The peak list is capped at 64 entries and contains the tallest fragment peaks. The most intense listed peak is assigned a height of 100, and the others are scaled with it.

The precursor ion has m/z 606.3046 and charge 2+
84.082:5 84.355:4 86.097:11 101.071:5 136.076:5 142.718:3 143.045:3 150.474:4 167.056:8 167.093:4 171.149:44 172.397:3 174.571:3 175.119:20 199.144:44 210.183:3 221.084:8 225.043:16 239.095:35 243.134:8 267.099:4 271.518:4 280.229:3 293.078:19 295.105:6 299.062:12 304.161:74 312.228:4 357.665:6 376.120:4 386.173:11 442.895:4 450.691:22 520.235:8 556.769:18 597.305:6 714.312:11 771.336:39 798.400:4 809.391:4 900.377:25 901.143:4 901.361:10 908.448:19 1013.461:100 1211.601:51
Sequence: VVLEGH[+57.0215]TDER, probability 75% or other, probability 25%
Labelled peaks: 86.097: L/I immonium | 171.149: a2 | 175.119: y1 | 199.144: b2 | 243.134: internal-LE | 304.161: y2 | 312.228: b3 | 357.665: y5²⁺ | 386.173: y6²⁺ | 450.691: y7²⁺ | 520.235: y4 | 556.769: y9²⁺ | 597.305: prec-H2O²⁺ | 714.312: y5 | 771.336: y6 | 900.377: y7 | 908.448: b8 | 1013.461: y8 | 1211.601: prec

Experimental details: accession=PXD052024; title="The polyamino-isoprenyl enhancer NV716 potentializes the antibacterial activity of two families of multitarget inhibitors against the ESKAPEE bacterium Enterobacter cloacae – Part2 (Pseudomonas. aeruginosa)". Sample origin: Pseudomonas aeruginosa BWHPSA046. Sample details: strain: PAO1; material: total cell lysate; extract: streptavidin enrichment of desthiobiotin-clicked proteins. The sample was digested using trypsin. The instrument was Q Exactive Plus. Peaks come from MaxQuant's processed lists, in which most multiply charged fragments are given as 1+.